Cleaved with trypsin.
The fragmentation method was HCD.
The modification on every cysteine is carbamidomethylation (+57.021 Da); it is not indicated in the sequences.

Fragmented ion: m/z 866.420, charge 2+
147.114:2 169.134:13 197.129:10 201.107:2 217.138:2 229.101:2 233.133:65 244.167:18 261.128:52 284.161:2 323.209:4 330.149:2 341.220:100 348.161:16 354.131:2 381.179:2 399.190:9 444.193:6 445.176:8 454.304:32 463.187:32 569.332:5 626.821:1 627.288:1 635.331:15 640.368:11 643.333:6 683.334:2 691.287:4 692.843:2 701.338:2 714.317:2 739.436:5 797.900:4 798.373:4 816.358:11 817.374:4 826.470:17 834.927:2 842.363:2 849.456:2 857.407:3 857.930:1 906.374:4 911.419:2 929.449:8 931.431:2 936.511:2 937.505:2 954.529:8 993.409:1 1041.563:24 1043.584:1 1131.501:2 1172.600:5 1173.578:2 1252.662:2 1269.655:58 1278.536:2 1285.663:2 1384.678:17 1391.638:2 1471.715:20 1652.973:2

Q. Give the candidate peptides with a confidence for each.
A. M[Oxidation]LSDPMSQSVADLPPK, probability 99%

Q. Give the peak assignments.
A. 147.114 -> y1, 197.129 -> b2-CH4SO, 201.107 -> internal PM-CO, 229.101 -> internal PM, 233.133 -> a2, 244.167 -> y2, 261.128 -> b2, 284.161 -> b3-CH4SO, 323.209 -> y3-H2O, 330.149 -> b3-H2O, 341.220 -> y3, 348.161 -> b3, 399.190 -> b4-CH4SO, 444.193 -> internal PMSQ, 445.176 -> b4-H2O, 454.304 -> y4, 463.187 -> b4, 569.332 -> y5, 626.821 -> y12-NH3++, 635.331 -> y12++, 640.368 -> y6, 691.287 -> b6, 692.843 -> y13++, 714.317 -> b7-CH4SO, 739.436 -> y7, 826.470 -> y8, 906.374 -> b8, 936.511 -> y9-H2O, 937.505 -> y9-NH3, 954.529 -> y9, 993.409 -> b9, 1041.563 -> y10, 1172.600 -> y11, 1269.655 -> y12, 1278.536 -> b12, 1384.678 -> y13, 1471.715 -> y14

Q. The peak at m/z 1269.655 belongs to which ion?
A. The signal at m/z 1269.655 is annotated y12: the last 12 residues (PMSQSVADLPPK), charge 1+.